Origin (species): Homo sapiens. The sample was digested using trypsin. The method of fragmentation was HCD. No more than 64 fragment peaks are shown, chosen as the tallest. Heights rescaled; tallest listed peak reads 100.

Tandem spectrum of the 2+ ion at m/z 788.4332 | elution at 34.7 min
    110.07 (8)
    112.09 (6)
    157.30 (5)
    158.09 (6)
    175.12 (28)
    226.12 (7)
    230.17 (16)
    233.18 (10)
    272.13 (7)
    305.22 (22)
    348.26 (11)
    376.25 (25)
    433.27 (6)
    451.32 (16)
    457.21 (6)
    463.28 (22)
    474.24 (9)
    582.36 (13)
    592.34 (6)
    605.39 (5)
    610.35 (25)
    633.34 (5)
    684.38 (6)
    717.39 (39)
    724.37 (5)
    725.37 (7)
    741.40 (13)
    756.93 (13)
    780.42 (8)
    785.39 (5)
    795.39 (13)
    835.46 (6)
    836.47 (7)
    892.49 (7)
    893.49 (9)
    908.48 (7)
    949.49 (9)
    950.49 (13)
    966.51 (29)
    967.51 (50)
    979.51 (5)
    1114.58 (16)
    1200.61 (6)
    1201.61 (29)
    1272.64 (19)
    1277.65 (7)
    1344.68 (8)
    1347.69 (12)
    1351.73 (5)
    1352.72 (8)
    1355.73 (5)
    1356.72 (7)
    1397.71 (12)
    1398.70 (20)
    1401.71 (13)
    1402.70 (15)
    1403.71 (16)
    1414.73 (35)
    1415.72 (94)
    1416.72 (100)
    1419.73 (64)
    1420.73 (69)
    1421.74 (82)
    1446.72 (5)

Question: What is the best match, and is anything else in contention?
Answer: [TMTpro]-ASFPQGPIGGANR - 99%

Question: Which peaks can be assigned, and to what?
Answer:
ion	m/z
y(10)	966.51
y(1)	175.12
b(1)	376.25
b(3)	610.35
cleaved tag	305.22
b(2)	463.28
a(3)	582.36
y(8)	741.40
a(1)	348.26
y(10)-NH3	949.49
y(5)	474.24
b(6)	892.49
y(2)-NH3	272.13
y(7)	684.38
b(3)-H2O	592.34
b(5)	835.46
y(1)-NH3	158.09
imm. R-NH3	112.09
y(5)-NH3	457.21
y(12)	1200.61
y(8)-NH3	724.37

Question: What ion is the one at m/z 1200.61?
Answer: The peak at m/z 1200.61 is y(12): the last 12 residues (SFPQGPIGGANR), charge 1+.

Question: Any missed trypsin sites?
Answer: None present.

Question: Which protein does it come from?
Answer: Acyl-protein thioesterase 1 (LYPLA1, O75608), residues 150 to 162.

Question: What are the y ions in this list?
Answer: y1, y5, y7, y8, y10 and y12.